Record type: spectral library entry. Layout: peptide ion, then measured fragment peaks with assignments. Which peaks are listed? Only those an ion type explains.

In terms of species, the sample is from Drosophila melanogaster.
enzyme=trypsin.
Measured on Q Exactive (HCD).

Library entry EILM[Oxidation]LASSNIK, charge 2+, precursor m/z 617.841
102.055	16	a1
129.102	51	y1-H2O
130.086	31	y1-NH3
147.113	53	y1
199.180	35	int IL-CO
202.083	13	int SN
215.139	100	a2
227.175	33	int IL
233.131	14	int LM[Oxidation]-CO
243.133	42	b2
260.197	14	y2
261.127	31	int LM[Oxidation]
338.208	40	b3-H2O
461.273	18	y4
485.243	24	b4-H2O
548.305	36	y5
732.426	70	y7
815.466	22	y8-CH4SO
879.461	26	y8
928.549	18	y9-CH4SO
992.543	12	y9
Match probability: 99%